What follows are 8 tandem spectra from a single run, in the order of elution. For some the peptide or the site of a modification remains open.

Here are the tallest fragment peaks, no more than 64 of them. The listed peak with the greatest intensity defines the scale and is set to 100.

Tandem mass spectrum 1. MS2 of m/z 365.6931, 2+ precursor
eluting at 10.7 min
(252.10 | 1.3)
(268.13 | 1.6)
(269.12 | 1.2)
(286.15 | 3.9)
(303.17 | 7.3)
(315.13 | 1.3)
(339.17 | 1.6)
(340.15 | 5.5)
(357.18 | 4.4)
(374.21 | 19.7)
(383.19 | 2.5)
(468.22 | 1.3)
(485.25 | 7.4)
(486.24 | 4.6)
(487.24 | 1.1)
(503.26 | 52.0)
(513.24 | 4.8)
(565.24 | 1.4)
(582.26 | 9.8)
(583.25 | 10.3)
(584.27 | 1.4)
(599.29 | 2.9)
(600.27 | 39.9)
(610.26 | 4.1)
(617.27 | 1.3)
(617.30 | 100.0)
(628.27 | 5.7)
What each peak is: -
Sequence: none found

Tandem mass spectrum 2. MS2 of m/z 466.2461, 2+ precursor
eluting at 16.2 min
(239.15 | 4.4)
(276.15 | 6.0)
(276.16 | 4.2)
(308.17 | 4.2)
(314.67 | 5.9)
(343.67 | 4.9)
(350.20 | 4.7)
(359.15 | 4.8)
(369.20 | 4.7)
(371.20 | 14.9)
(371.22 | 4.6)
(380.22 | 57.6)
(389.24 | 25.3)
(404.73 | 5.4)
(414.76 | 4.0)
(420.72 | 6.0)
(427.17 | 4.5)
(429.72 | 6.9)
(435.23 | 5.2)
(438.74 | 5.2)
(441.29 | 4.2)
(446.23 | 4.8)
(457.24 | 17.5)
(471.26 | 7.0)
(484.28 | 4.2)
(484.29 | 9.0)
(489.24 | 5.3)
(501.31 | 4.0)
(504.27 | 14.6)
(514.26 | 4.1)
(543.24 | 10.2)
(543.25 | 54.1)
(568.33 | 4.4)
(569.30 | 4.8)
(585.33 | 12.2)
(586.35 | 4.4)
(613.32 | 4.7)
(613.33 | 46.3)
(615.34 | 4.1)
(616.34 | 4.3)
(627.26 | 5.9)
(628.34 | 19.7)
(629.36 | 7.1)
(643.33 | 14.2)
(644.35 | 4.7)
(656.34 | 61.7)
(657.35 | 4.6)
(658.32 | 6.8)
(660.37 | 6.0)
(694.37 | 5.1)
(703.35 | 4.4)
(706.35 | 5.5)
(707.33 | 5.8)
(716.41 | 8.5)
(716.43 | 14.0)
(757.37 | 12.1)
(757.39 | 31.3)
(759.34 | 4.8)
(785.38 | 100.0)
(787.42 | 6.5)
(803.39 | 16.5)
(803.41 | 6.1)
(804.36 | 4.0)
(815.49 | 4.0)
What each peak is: [(276.16, "y2"), (389.24, "y3"), (504.27, "y4"), (660.37, "y5"), (380.22, "y6^2+"), (543.25, "b5"), (656.34, "b6"), (785.38, "b7"), (643.33, "y5-17"), (371.22, "y6-18^2+"), (628.34, "a6"), (457.24, "precursor-18^2+"), (371.20, "DVR internal"), (514.26, "RDIE internal")]
Sequence: GDVRDIEK [0.90]

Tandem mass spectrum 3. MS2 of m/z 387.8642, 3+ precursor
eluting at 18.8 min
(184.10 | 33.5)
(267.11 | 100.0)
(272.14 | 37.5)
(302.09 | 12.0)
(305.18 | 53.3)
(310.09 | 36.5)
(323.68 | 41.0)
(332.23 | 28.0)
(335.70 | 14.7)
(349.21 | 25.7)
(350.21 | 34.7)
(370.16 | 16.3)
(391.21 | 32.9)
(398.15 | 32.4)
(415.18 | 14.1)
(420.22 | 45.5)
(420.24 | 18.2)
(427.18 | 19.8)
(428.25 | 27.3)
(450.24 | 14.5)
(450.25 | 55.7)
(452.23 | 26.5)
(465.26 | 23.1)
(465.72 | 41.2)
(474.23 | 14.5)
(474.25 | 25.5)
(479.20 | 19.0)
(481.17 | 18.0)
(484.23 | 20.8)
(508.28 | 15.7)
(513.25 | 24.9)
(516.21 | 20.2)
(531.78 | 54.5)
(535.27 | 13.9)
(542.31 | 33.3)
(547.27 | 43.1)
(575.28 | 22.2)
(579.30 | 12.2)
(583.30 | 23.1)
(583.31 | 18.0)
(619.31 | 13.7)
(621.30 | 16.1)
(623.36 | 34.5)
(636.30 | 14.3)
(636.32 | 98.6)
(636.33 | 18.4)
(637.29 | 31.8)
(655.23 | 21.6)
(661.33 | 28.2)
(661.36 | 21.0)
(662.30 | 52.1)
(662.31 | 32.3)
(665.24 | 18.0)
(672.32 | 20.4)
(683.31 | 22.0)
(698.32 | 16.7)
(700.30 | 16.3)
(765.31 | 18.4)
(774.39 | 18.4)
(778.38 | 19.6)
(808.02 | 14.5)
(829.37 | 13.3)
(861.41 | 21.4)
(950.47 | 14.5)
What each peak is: -
Sequence: no peptide assigned

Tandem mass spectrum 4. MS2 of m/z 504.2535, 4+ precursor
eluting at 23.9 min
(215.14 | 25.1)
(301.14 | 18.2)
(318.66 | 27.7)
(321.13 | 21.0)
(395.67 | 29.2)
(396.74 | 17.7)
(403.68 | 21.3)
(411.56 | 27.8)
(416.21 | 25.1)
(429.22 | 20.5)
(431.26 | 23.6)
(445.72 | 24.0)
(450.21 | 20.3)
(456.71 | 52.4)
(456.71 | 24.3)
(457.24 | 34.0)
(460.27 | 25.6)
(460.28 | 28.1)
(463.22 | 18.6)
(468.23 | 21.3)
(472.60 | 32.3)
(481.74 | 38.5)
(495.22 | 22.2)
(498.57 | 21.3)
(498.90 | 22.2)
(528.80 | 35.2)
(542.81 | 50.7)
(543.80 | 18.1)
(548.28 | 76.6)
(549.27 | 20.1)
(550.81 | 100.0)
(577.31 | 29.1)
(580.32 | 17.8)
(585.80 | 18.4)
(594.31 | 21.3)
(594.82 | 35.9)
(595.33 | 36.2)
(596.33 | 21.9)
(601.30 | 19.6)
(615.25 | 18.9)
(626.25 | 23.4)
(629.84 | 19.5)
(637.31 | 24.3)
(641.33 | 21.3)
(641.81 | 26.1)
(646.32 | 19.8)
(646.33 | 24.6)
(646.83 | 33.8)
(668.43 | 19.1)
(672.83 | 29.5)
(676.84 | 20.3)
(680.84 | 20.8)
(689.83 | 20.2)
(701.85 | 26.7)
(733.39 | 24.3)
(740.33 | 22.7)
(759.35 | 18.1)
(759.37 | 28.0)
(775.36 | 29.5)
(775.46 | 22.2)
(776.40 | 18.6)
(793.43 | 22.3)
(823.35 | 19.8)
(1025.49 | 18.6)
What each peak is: -
Sequence: unidentified

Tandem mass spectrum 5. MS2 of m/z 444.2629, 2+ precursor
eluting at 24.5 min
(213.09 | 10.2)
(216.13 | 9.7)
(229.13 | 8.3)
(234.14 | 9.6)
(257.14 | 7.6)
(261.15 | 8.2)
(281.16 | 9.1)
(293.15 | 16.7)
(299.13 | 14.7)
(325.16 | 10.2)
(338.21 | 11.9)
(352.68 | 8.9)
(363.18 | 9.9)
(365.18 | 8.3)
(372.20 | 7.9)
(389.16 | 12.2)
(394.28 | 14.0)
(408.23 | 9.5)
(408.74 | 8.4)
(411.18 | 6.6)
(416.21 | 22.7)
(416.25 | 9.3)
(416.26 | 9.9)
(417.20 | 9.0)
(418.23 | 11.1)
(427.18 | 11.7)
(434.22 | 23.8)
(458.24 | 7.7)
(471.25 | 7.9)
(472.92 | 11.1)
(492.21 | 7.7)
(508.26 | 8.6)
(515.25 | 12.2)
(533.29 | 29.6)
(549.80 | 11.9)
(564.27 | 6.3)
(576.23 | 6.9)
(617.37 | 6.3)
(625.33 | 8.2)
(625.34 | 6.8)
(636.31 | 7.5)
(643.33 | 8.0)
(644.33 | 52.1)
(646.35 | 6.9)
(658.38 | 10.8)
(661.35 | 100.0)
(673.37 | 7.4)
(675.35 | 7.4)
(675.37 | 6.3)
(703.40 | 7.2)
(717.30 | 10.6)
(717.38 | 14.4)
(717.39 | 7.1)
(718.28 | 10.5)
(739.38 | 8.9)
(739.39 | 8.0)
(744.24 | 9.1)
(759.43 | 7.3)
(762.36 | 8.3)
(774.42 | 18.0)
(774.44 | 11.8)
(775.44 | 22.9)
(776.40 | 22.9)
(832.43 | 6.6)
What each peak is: [(234.14, "y2"), (363.18, "y3"), (434.22, "y4"), (533.29, "y5"), (661.35, "y6"), (774.44, "y7"), (216.13, "y2-18"), (416.21, "y4-18"), (417.20, "y4-17"), (643.33, "y6-18"), (644.33, "y6-17"), (338.21, "b3-17")]
Sequence: LIQVAESK [0.95]

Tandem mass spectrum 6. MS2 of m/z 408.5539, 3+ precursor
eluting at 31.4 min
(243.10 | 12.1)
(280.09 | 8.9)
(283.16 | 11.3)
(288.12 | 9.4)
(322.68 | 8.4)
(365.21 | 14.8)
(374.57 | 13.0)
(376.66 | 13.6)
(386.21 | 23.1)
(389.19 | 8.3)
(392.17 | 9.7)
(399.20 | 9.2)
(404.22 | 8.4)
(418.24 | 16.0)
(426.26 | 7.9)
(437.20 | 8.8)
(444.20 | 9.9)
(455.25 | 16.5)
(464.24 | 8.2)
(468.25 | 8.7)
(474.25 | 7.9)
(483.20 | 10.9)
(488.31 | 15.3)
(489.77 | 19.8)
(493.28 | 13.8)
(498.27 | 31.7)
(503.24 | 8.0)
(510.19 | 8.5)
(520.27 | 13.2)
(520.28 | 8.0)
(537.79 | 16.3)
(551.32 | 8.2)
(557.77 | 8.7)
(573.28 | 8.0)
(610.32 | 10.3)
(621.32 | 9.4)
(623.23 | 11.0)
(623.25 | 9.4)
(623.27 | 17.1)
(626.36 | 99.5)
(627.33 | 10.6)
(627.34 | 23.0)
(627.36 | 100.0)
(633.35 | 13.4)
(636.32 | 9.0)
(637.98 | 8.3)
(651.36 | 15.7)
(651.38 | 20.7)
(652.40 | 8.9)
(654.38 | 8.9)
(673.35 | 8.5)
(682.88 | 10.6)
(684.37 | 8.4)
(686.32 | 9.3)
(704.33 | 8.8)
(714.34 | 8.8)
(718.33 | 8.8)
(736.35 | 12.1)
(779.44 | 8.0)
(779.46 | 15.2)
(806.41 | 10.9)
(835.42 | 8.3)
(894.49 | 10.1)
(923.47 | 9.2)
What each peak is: [(488.31, "y4"), (651.36, "y5"), (779.46, "y6"), (894.49, "y7"), (498.27, "y8^2+"), (573.28, "b5"), (736.35, "b6"), (633.35, "y5-18"), (718.33, "b6-18")]
Sequence: EVTDKYDLIK [0.80]; alternatively anything else [0.20]

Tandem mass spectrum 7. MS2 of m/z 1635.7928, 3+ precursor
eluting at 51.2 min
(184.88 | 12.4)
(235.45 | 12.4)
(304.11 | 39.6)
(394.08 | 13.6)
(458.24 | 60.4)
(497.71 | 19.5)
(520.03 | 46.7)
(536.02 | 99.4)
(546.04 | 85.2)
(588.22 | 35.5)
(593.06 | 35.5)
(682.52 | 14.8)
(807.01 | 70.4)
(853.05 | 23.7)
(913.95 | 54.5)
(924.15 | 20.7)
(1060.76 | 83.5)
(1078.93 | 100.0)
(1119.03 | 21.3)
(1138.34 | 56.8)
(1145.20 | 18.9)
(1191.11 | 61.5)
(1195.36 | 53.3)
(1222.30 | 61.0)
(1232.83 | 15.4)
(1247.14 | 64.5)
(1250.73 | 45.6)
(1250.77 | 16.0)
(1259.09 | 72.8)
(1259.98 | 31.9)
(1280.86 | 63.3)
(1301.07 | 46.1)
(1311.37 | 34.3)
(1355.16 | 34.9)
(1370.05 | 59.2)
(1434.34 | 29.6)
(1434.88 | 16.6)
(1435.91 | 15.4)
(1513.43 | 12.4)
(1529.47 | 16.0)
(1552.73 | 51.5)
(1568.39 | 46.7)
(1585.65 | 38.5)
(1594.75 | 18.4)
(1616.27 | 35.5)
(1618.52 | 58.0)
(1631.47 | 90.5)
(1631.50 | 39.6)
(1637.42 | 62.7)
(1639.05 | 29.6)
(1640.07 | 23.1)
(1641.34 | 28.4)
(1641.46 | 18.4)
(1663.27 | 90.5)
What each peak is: -
Sequence: none found

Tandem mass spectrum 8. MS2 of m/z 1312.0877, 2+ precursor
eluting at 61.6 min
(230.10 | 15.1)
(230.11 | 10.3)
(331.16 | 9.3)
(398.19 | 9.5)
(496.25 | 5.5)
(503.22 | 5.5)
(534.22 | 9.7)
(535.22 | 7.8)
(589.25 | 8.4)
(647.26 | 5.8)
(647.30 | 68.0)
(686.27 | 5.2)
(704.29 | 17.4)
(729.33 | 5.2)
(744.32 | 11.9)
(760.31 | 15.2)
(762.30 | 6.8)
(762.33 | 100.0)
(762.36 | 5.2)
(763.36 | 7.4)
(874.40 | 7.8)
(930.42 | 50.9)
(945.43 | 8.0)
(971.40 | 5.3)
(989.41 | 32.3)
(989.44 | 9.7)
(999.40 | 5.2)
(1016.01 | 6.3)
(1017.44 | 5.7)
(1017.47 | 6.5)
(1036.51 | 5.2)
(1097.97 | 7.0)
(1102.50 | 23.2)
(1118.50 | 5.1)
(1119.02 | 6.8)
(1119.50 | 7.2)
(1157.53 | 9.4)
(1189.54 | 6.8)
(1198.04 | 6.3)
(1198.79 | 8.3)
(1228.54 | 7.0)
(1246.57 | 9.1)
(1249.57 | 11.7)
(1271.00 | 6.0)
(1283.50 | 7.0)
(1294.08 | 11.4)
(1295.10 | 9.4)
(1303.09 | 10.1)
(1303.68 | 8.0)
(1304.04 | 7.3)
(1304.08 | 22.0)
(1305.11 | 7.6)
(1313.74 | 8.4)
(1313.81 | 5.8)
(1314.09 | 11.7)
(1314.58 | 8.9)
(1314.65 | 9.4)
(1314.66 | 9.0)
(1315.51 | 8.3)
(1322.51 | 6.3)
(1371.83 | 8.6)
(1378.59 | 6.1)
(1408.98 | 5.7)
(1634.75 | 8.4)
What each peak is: [(989.44, "y8"), (1118.50, "y9"), (1246.57, "y10"), (1249.57, "b10"), (1634.75, "b13"), (744.32, "y6-17"), (760.31, "b6-18"), (1303.09, "precursor-18^2+")]
Sequence: [Acetyl]-MTENPYNQKTQKEIDQDQNEK [0.45]; alternatively anything else [0.55]

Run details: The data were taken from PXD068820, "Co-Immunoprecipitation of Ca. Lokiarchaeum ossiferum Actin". The sample is from Candidatus Lokiarchaeum ossiferum. The sample: material: formaldehyde-crosslinked cell lysate; treatment: anti-Lokiactin antibody pull-down; extract: immunoprecipitation, on-bead digest. Proteins were subjected to digestion with trypsin. Measurements were performed with timsTOF HT as the instrument.